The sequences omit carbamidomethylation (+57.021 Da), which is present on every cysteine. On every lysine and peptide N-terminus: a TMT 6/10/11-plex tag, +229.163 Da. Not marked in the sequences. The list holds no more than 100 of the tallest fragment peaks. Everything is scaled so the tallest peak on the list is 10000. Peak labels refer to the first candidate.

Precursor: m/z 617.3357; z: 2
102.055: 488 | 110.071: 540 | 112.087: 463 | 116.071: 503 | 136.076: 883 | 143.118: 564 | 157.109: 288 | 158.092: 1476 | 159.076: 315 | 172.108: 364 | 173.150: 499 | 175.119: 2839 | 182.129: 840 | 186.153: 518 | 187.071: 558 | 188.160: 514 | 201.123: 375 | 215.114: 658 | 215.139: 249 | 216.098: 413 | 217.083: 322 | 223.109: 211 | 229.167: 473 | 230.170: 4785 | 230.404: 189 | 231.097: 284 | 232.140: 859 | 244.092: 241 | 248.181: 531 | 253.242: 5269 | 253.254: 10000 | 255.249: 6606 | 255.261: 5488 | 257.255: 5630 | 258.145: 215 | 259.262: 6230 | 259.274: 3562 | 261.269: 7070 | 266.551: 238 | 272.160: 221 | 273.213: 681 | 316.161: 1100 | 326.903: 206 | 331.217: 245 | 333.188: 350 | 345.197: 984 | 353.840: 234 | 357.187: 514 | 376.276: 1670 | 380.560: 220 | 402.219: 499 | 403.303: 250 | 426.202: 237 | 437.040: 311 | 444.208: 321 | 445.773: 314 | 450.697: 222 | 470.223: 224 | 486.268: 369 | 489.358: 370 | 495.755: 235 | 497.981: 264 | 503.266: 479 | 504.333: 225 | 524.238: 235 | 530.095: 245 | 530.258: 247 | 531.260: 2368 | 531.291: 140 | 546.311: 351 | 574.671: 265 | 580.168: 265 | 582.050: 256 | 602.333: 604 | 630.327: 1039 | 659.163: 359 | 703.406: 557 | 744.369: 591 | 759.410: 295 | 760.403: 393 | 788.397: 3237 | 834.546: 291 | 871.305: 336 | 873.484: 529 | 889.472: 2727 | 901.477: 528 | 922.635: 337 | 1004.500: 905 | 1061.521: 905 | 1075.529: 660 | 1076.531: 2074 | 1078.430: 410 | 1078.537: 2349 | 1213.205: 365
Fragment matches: 175.119 -> y1 | 232.140 -> y2 | 333.188 -> y3 | 703.406 -> y7 | 889.472 -> y9 | 345.197 -> b1 | 402.219 -> b2 | 531.260 -> b3 | 630.327 -> b4 | 788.397 -> b6 | 901.477 -> b7 | 157.109 -> y1-H2O | 158.092 -> y1-NH3 | 215.114 -> y2-NH3 | 316.161 -> y3-NH3 | 486.268 -> y5-NH3 | 503.266 -> a3 | 602.333 -> a4 | 760.403 -> a6 | 873.484 -> a7 | 102.055 -> imm. E | 112.087 -> imm. R-NH3 | 230.170 -> intact tag
Candidate: DGEVTGLTGR
Posterior probability: 99%
PTMs: only the fixed ones; Chemical formula: C48[13C]4H89N14[15N]O19; Calculated mass: 1232.6564 Da; Matched intensity: 26%; Backbone bonds with an ion: 8 of 9; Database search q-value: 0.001; From protein: Tripeptidyl-peptidase 2 (MGAL_10B047648, A0A8B6H8W7); Position in protein: 85-94; Organism: Mytilus galloprovincialis; Measured neutral mass: 1232.657 Da

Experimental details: Sample: Mytilus galloprovincialis. Sample conditions: material: oocytes; multiplexed conditions: seawater control, DMSO 1.5 M, ethylene glycol 1.5 M, each cryoprotectant with flash freezing or monitored slow freezing; fraction: 1. Protease: trypsin. Acquisition instrument: LTQ Orbitrap Elite.